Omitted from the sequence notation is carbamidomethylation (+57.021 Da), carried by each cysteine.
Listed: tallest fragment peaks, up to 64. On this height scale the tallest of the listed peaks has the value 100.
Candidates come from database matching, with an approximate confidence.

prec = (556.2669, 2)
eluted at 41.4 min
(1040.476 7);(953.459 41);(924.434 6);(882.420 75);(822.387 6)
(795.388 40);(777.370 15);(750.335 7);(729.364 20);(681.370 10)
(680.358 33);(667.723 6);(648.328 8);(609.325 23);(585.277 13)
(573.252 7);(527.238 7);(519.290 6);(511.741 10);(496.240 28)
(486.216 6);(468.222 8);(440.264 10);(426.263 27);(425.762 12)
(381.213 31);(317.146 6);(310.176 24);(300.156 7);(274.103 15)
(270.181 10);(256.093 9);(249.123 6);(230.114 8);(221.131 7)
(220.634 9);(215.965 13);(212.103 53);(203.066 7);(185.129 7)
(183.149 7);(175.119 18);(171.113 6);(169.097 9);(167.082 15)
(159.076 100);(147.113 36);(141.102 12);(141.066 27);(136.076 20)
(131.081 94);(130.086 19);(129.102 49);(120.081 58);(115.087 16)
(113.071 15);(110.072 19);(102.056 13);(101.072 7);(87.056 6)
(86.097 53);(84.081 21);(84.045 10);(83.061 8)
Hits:
#1 ASASDALDAYK	99%
Modifications: none
Calculated mass: 1110.5193 Da
Error: -0.1 ppm
Bond coverage: 9 of 10
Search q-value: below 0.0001
Observed mass: 1110.519 Da
Residues whose order the peaks leave open: A1-S2
Fragment ions: 84.081 (imm. K-NH3), 86.097 (imm. L/I), 129.102 (y_1-H2O), 130.086 (y_1-NH3), 131.081 (a_2), 136.076 (imm. Y), 141.066 (b_2-H2O), 147.113 (y_1), 159.076 (b_2), 185.129 (AL internal), 203.066 (SD internal), 212.103 (b_3-H2O), 230.114 (b_3), 256.093 (ASD-H2O internal), 274.103 (ASD internal), 300.156 (DAL internal), 310.176 (y_2), 317.146 (b_4), 381.213 (y_3), 496.240 (y_4), 511.741 (y_10-H2O^2), 609.325 (y_5), 680.358 (y_6), 795.388 (y_7), 882.420 (y_8), 953.459 (y_9)
Further peaks fit a co-eluting peptide: APNGQEFFEETRDK, charge 3, m/z 556.59; its peaks: 169.097 (b_2), 468.222 (b_5), 519.290 (y_4), 648.328 (y_5), 777.370 (y_6)

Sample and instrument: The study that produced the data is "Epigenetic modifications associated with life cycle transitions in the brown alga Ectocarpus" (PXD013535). Biological source: Ectocarpus siliculosus. Recorded for this sample: strain: Ec32; material: histones from isolated nuclei; extract: acid-extracted histones, SDS-PAGE gel band, protease digest. Proteins were cut into peptides with trypsin. Peptides were fragmented with HCD and the spectra were recorded on Q Exactive HF-X.